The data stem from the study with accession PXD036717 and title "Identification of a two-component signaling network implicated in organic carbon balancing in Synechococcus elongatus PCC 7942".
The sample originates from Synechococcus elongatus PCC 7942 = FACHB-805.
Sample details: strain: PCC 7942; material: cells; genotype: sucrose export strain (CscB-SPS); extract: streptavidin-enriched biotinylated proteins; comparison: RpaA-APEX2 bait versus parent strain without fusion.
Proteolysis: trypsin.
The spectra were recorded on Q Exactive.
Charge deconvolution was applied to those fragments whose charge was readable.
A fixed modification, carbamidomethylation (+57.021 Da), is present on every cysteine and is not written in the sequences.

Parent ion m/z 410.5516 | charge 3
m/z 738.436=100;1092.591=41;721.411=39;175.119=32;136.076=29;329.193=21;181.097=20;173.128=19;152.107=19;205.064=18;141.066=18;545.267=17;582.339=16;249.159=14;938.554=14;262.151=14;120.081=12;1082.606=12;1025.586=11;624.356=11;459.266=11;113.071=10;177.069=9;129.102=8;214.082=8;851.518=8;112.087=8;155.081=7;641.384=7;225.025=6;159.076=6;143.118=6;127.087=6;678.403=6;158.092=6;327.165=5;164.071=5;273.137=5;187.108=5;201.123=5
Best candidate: M[Oxidation]GSSIPGVRPGR (0.99)
Mods: oxidation on M1
Formula: C50H88N18O16S
Calculated mass: 1228.6346 Da
Mass error: -1.4 ppm
Intensity explained: 57%
Bonds covered: 8 of 11
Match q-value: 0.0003
Protein: Protein translocase subunit SecY (secY, P0A4H0)
Location: 351-362
Annotated peaks: y1 +R = 175.119; y3 +PG = 329.193; y6 +GVR = 641.384; y7 +P = 738.436; y8 +I = 851.518; y9 +S = 938.554; y10 +S = 1025.586; y11 +G = 1082.606; b2 +M[Oxidation]G = 205.064; y1-NH3 = 158.092; y6-NH3 = 624.356; y7-NH3 = 721.411; b2-CH4SO = 141.066; a2 = 177.069; int PG-CO = 127.087; int PG = 155.081; int SI-CO = 173.128; int SI = 201.123; Imm-R-NH3 = 112.087